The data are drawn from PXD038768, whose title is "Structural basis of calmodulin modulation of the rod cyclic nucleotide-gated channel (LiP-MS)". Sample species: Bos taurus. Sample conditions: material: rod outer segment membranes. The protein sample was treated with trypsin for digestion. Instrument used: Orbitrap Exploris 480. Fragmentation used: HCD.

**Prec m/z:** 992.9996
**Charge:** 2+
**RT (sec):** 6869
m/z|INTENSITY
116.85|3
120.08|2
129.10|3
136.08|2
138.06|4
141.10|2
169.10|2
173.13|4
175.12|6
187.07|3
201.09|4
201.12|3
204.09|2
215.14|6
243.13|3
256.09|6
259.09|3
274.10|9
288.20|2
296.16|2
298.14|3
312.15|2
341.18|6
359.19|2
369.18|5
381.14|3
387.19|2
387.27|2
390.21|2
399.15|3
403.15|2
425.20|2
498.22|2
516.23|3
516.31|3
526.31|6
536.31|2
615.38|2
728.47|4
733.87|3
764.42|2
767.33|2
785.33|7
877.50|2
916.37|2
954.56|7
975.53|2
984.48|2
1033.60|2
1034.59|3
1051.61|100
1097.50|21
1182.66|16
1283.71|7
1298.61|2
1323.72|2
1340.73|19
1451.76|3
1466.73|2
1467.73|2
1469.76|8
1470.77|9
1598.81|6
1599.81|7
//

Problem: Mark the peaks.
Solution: 173.13 internal-SI-CO, 175.12 y1+, 187.07 b2+, 201.12 internal-SI, 215.14 internal-IE-CO, 243.13 internal-IE, 256.09 b3-H2O+, 259.09 internal-EE, 274.10 b3+, 288.20 y2+, 359.19 a4+, 369.18 b4-H2O+, 387.19 b4+, 387.27 y3+, 498.22 b5-H2O+, 516.23 b5+, 516.31 y4+, 526.31 y9++, 536.31 internal-PPELV, 615.38 y5+, 728.47 y6+, 785.33 b8-H2O+, 916.37 b9-H2O+, 954.56 y8+, 984.48 precursor-NH3++, 1033.60 y9-H2O+, 1034.59 y9-NH3+, 1051.61 y9+, 1182.66 y10+, 1283.71 y11+, 1340.73 y12+, 1451.76 y13-H2O+, 1469.76 y13+, 1470.77 y13+ isotope, 1598.81 y14+, 1599.81 y14+ isotope

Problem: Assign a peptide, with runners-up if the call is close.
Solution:
#1 ADSIEEGTMPPELVEVIR (prob. 99%)

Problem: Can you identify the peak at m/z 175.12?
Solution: Peak at m/z 175.12, assigned y1+: the last residue (R), charge 1+.

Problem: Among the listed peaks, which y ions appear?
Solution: y1, y2, y3, y4, y5, y6, y8, y9, y10, y11, y12, y13 and y14.

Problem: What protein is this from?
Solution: Guanine nucleotide-binding protein G(t) subunit alpha-2 (GNAT2, P04696), residues 111 to 128.